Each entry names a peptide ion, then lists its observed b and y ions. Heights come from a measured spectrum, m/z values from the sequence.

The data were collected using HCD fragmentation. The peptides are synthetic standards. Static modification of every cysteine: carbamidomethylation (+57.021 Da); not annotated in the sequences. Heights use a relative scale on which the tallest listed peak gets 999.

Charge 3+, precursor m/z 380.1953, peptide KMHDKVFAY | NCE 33
182.081 999 y1+
253.118 70 y2+
260.143 30 b2+
320.665 30 b5++
370.200 20 b6++
371.692 40 y6++
397.202 80 b3+
443.734 40 b7++
512.229 200 b4+
627.350 90 y5+
640.324 70 b5+
739.392 60 b6+

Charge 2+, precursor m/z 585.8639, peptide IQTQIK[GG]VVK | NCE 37
147.113 879 y1+
242.150 949 b2+
246.181 440 y2+
343.198 400 b3+
345.250 360 y3+
465.293 30 y7++
471.256 100 b4+
584.340 40 b5+
587.388 999 y4+
700.472 559 y5+
828.530 220 y6+
929.578 929 y7+
1057.636 80 y8+

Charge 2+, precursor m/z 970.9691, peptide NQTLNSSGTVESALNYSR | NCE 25
175.119 96 y1+
243.109 749 b2+
262.151 250 y2+
344.156 365 b3+
425.214 230 y3+
457.241 135 b4+
539.257 423 y4+
571.283 135 b5+
652.341 269 y5+
658.315 135 b6+
723.378 173 y6+
745.348 58 b7+
799.394 58 y15++
810.410 461 y7+
849.918 135 y16++
913.948 77 y17++
939.453 730 y8+
1002.485 38 b10+
1038.521 384 y9+
1131.528 38 b11+
1139.569 192 y10+
1196.591 653 y11+
1283.623 596 y12+
1370.655 749 y13+
1402.681 58 b14+
1484.698 999 y14+
1597.782 384 y15+
1698.829 384 y16+

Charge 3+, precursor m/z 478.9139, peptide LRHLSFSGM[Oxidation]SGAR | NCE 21
175.119 28 y1+
204.129 28 b3++
246.156 28 y2+
260.671 222 b4++
269.126 125 y5++
270.192 83 b2+
297.637 111 y6++
303.178 153 y3+
304.187 943 b5++
341.153 361 y7++
377.722 375 b6++
390.210 555 y4+
407.251 444 b3+
414.687 319 y8++
421.238 652 b7++
449.748 250 b8++
458.203 83 y9++
514.745 97 y10++
520.335 236 b4+
523.266 416 b9++
537.245 208 y5+
566.782 83 b10++
583.275 83 y11++
594.266 749 y6+
607.367 389 b5+
630.811 69 b12++
681.298 999 y7+
754.436 361 b6+
828.367 375 y8+
841.468 139 b7+
898.489 111 b8+
915.399 236 y9+

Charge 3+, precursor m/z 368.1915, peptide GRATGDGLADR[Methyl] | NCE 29
188.103 30 y3++
189.135 390 y1+
214.130 20 b2+
304.162 210 y2+
375.199 999 y3+
386.215 50 b4+
443.236 90 b5+
488.283 60 y4+
545.304 70 y5+
558.263 240 b6+
615.284 559 b7+
728.369 30 b8+

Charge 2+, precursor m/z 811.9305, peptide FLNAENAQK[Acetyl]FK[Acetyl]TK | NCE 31
147.113 110 y1+
248.160 380 y2+
261.160 619 b2+
375.203 599 b3+
418.266 679 y3+
432.253 10 y6++
446.240 230 b4+
467.771 30 y7++
524.793 10 y8++
565.334 819 y4+
575.282 80 b5+
624.833 10 y10++
681.854 10 y11++
689.325 30 b6+
735.440 689 y5+
760.362 80 b7+
863.499 549 y6+
888.421 10 b8+
934.536 609 y7+
1048.579 999 y8+
1058.526 40 b9+
1177.621 699 y9+
1248.658 480 y10+
1362.701 490 y11+